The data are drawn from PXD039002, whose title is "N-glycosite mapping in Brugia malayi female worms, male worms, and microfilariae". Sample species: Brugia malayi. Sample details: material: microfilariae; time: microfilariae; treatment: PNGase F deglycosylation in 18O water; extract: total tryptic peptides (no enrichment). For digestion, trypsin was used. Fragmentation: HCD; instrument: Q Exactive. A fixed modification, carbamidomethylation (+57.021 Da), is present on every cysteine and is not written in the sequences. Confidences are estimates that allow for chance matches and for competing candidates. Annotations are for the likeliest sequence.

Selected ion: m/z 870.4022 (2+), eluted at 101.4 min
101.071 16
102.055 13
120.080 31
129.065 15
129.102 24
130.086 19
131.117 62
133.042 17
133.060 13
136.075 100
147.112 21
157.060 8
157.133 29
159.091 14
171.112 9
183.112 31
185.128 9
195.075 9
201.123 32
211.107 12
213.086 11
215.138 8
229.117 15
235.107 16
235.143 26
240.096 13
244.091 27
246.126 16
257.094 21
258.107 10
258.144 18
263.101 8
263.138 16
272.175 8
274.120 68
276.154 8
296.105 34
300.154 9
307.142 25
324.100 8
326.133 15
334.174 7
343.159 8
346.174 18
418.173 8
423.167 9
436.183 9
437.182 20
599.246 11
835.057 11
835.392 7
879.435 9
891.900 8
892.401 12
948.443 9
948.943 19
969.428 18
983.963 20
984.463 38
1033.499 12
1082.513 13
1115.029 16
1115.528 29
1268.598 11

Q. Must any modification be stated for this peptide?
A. No reportable modification.

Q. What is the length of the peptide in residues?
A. The peptide is 13 residues long.

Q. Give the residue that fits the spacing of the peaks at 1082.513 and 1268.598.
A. The observed gap, 186.085, agrees with the residue mass of tryptophan (W), 186.079.

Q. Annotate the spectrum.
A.
mz,ion
136.075,imm(Y)
201.123,a2
307.142,y2
129.102,y1-H2O
147.112,y1
130.086,y1-NH3
969.428,y7
133.042,imm(C(cam))
101.071,imm(Q)
326.133,b3-H2O
229.117,b2
159.091,imm(W)
1082.513,y8
102.055,a1
211.107,b2-H2O
599.246,y4
1268.598,y9
436.183,y3
418.173,y3-H2O
343.159,internal-VDQ

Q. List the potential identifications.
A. EVDQWIEQLYECK (confidence 99%)

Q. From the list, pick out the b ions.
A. b2.

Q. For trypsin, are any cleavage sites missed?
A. Zero.